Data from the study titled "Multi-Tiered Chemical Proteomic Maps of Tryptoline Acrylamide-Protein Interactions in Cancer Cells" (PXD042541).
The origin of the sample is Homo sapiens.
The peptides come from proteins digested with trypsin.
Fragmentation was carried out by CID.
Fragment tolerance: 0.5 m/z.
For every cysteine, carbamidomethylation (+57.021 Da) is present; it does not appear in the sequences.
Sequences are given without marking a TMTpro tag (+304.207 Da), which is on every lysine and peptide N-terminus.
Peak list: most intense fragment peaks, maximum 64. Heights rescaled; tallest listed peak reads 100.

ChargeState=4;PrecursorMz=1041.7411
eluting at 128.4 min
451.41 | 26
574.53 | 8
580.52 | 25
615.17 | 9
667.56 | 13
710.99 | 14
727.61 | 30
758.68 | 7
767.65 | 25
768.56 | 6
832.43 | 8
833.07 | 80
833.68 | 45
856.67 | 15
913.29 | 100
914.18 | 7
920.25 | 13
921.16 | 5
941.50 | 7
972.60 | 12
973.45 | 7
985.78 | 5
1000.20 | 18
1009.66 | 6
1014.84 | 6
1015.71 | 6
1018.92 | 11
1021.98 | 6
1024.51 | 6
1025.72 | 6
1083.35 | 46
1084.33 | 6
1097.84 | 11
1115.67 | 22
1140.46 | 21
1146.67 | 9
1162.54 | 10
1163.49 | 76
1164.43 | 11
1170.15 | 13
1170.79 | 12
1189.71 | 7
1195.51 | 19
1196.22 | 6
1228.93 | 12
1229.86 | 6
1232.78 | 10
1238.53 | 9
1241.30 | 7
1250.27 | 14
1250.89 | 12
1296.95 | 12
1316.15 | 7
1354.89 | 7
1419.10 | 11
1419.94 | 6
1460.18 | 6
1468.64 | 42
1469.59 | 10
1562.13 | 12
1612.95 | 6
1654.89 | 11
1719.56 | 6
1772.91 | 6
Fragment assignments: 451.41 is y(1) | 574.53 is b(7)^2 | 580.52 is y(2) | 615.17 is y(7)^2 | 667.56 is b(8)^2 | 710.99 is b(9)^2 | 727.61 is y(3) | 767.65 is b(10)^2 | 833.07 is b(11)^2 | 856.67 is y(4) | 913.29 is b(12)^2 | 920.25 is y(13)^2 | 985.78 is y(5) | 1000.20 is y(14)^2 | 1014.84 is b(6)-H2O | 1015.71 is b(6)-NH3 | 1025.72 is y(6)-NH3 | 1083.35 is b(15)^2 | 1163.49 is b(16)^2 | 1170.79 is y(17)^2 | 1228.93 is y(7) | 1229.86 is y(7) 13C | 1250.89 is y(18)^2 | 1316.15 is y(19)^2 | 1354.89 is b(20)^2 | 1419.10 is b(21)^2 | 1468.64 is b(22)^2 | 1562.13 is b(23)^2 | 1654.89 is b(25)^2 | 1719.56 is b(26)^2
Candidates:
1. RVETNQDWSLMCPN[+0.9840]ECPGLDEVWGEEFEK (confidence 0.55)
2. RVETN[+0.9840]QDWSLMCPNECPGLDEVWGEEFEK (confidence 0.25)
3. RVETNQ[+0.9840]DWSLMCPNECPGLDEVWGEEFEK (confidence 0.10)
Protein match: Ribonucleoside-diphosphate reductase large subunit (RRM1, P23921)